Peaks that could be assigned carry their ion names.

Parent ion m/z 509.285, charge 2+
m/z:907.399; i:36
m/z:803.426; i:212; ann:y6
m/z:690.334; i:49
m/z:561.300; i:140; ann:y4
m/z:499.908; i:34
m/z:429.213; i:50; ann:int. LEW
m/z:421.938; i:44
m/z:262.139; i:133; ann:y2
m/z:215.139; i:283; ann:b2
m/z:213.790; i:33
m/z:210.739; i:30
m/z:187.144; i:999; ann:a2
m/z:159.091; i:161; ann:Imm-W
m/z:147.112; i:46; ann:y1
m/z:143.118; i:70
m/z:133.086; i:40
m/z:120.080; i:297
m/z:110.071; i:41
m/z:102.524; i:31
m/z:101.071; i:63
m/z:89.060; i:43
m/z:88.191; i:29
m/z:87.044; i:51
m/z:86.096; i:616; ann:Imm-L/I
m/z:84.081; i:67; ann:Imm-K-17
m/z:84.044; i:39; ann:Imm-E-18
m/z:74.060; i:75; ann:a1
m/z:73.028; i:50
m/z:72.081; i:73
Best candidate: TLLEWLDK [99%]
Modifications: none | Monoisotopic mass: 1016.5542 Da | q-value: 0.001 | Measured neutral mass: 1016.555 Da

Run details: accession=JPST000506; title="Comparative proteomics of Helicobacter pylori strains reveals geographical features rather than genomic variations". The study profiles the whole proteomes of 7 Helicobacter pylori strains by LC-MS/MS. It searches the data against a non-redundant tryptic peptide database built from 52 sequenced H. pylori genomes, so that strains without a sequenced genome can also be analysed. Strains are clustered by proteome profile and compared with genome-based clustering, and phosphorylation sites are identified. Conditions of this sample: organism: Helicobacter pylori. Peptides were generated by digestion with trypsin.